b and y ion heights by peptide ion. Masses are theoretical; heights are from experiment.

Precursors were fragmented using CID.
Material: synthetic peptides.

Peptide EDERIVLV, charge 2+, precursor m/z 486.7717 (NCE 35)
231.170[62] = y2
245.077[2] = b2
330.239[4] = y3
371.690[12] = b6++
374.119[2] = b3
428.232[100] = b7++
443.323[2] = y4
530.221[2] = b4
599.424[2] = y5
643.305[8] = b5
728.466[3] = y6
742.373[62] = b6
855.457[37] = b7

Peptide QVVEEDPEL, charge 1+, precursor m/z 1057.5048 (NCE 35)
327.203[4] = b3
358.197[31] = y3
456.245[7] = b4
473.224[25] = y4
585.288[13] = b5
602.267[5] = y5
700.315[100] = b6
731.309[16] = y6
797.368[4] = b7
830.378[25] = y7
926.410[35] = b8
929.446[1] = y8

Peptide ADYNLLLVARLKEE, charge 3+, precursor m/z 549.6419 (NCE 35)
187.071[3] = b2
203.103[1] = y3++
259.645[2] = y4++
277.103[1] = y2
350.135[2] = b3
373.214[3] = y6++
405.198[1] = y3
422.748[7] = y7++
464.178[3] = b4
479.290[18] = y8++
518.282[6] = y4
535.832[19] = y9++
565.322[1] = b10++
577.262[5] = b5
592.374[26] = y10++
621.864[1] = b11++
649.396[17] = y11++
674.383[2] = y5
685.911[4] = b12++
690.346[2] = b6
730.927[100] = y12++
745.420[6] = y6
750.433[31] = b13++
788.441[14] = y13++
803.430[1] = b7
844.489[2] = y7

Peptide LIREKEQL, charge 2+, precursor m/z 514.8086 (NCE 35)
227.175[4] = b2
260.160[4] = y2
320.711[2] = b5++
383.277[10] = b3
385.232[6] = b6++
389.203[1] = y3
401.725[4] = y6++
449.261[17] = b7++
458.267[100] = y7++
640.414[31] = b5
646.341[4] = y5
769.457[23] = b6
802.442[9] = y6
897.515[1] = b7
915.526[2] = y7

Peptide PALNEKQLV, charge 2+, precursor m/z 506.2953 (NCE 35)
169.097[9] = b2
231.170[8] = y2
244.166[5] = y4++
282.181[9] = b3
327.184[5] = b6++
359.229[13] = y3
365.708[3] = y6++
391.214[15] = b7++
396.224[9] = b4
422.250[13] = y7++
447.756[100] = b8++
457.769[24] = y8++
487.324[10] = y4
525.267[53] = b5
616.366[6] = y5
653.362[20] = b6
730.409[18] = y6
781.420[22] = b7
843.493[28] = y7
894.504[12] = b8
914.531[8] = y8

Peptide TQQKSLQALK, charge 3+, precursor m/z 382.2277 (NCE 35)
147.113[10] = y1
230.114[37] = b2
243.637[3] = b4++
260.197[3] = y2
286.692[1] = y5++
287.153[3] = b5++
331.234[14] = y3
343.695[8] = b6++
358.172[7] = b3
394.255[10] = y7++
407.725[3] = b7++
443.243[7] = b8++
458.285[100] = y8++
459.293[27] = y4
486.267[6] = b4
499.785[6] = b9++
522.314[10] = y9++
572.377[4] = y5
573.299[4] = b5
659.409[7] = y6

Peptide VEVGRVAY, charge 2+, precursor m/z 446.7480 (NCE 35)
182.081[16] = y1
229.118[58] = b2
253.118[4] = y2
328.187[9] = b3
332.692[8] = y6++
356.211[15] = b7++
397.214[2] = y7++
508.288[1] = y4
541.309[2] = b5
565.309[26] = y5
640.378[6] = b6
664.378[100] = y6
711.415[25] = b7
793.420[4] = y7

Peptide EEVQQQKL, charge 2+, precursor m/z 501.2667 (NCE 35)
259.092[13] = b2
260.197[55] = y2
322.690[13] = y5++
358.161[3] = b3
372.224[45] = y6++
388.255[35] = y3
435.719[81] = b7++
436.745[100] = y7++
486.219[32] = b4
516.314[42] = y4
614.278[19] = b5
644.373[45] = y5
742.337[39] = b6
743.441[35] = y6
870.432[13] = b7
872.484[10] = y7

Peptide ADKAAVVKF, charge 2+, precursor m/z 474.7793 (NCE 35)
166.086[25] = y1
187.071[3] = b2
229.124[3] = b5++
278.658[1] = b6++
282.181[1] = y5++
294.181[32] = y2
315.166[7] = b3
328.192[7] = b7++
381.747[48] = y7++
386.203[19] = b4
392.240[28] = b8++
393.250[22] = y3
439.261[20] = y8++
457.241[61] = b5
492.318[9] = y4
556.309[35] = b6
563.355[25] = y5
634.392[35] = y6
655.377[100] = b7
762.487[4] = y7
783.472[25] = b8